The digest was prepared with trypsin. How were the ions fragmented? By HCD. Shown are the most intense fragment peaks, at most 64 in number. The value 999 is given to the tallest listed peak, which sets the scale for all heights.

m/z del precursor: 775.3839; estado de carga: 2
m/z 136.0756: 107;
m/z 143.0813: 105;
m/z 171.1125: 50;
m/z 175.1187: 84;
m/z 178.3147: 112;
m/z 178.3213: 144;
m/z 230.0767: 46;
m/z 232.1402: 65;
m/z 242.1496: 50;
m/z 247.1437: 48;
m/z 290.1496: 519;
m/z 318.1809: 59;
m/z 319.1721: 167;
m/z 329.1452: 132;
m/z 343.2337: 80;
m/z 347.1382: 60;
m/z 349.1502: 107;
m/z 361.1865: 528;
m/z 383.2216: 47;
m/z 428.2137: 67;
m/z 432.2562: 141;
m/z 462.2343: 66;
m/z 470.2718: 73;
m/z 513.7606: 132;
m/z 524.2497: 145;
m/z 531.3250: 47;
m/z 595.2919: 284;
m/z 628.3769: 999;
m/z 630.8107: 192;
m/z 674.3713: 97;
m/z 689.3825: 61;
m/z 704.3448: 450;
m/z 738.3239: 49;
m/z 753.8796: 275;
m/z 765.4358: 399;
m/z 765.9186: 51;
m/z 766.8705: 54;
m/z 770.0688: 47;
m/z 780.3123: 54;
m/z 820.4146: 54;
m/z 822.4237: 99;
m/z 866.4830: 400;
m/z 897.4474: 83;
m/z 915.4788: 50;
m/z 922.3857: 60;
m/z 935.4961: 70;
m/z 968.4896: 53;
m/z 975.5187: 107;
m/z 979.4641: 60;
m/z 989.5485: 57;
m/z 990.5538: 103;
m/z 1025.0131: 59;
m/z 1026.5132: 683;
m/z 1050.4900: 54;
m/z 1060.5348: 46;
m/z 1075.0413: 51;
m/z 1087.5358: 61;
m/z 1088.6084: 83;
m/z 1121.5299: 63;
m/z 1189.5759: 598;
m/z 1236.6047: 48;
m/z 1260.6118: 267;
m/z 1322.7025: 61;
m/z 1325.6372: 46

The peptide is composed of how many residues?
The peptide is 13 residues long.

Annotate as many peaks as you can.
| m/z | ion |
|---|---|
| 136.0756 | immonium Y |
| 143.0813 | b1 |
| 175.1187 | y1 |
| 232.1402 | y2 |
| 290.1496 | b2 |
| 319.1721 | y3 |
| 361.1865 | b3 |
| 383.2216 | y7^2+ |
| 432.2562 | y4 |
| 513.7606 | y9^2+ |
| 524.2497 | b4 |
| 531.3250 | y5 |
| 595.2919 | y10^2+ |
| 628.3769 | y6 |
| 630.8107 | y11^2+ |
| 704.3448 | y12^2+ |
| 765.4358 | y7 |
| 766.8705 | parent-NH3^2+ |
| 866.4830 | y8 |
| 922.3857 | b7 |
| 1026.5132 | y9 |
| 1189.5759 | y10 |
| 1260.6118 | y11 |

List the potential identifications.
(carb)-VFAYC(cam)THPVLSGR - strong, 90%

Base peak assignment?
The signal at m/z 628.3769 is annotated y6: the last 6 residues (PVLSGR), charge 1+.

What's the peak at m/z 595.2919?
Ion y10^2+ is the peak at m/z 595.2919: the last 10 residues (YCTHPVLSGR), charge 2+.